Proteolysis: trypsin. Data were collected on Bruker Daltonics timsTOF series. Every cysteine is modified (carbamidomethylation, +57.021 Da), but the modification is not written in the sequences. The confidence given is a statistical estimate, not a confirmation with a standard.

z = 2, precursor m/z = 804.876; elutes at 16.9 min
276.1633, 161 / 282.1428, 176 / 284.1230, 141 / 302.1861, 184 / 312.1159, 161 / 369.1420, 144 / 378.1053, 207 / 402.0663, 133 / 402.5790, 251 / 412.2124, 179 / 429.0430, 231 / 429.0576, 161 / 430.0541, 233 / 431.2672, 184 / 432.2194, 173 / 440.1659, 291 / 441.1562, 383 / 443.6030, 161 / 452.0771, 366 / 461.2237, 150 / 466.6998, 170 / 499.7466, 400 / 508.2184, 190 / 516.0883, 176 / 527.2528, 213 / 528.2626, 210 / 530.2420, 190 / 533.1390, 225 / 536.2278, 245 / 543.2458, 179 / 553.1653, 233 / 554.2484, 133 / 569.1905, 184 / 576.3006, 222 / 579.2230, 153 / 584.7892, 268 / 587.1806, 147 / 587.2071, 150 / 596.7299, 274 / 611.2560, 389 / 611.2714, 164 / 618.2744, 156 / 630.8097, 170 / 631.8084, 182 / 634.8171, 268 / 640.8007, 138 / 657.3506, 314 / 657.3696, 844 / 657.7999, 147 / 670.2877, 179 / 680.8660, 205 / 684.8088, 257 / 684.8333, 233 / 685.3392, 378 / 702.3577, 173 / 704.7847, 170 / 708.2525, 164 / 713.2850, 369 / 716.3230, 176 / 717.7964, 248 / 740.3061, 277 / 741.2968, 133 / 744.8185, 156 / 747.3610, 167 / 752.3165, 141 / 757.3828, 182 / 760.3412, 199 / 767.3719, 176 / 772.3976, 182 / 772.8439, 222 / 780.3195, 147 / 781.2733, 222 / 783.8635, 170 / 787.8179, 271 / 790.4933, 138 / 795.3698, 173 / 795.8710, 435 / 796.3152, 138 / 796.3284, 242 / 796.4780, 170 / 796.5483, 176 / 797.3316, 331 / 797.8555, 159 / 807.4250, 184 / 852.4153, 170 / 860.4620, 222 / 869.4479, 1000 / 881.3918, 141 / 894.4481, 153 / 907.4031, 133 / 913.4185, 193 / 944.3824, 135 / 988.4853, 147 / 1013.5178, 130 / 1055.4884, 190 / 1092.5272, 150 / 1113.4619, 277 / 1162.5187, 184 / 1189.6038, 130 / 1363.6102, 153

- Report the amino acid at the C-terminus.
  Arginine, symbol R.

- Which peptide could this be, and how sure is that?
  (-17.03)-QEAELGEPDPEQKR (prob. 99%)

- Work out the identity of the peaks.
  284.12 a3
312.12 b3
431.27 y3
441.16 b4
499.75 y8(2+)
528.26 y9(2+)
536.23 b5-H2O
554.25 b5
611.27 b6
640.80 y11-NH3(2+)
657.37 y5
684.83 y12(2+)
685.34 y12(2+) 13C
740.31 b7
772.40 y6
795.87 p-H2O(2+)
852.42 y7-NH3
869.45 y7

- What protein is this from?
  Myosin phosphatase Rho-interacting protein (MPRIP, Q6WCQ1), residues 515 to 528.

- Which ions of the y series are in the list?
  y3, y5, y6, y7, y8, y9 and y12.

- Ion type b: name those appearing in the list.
  b3, b4, b5, b6 and b7.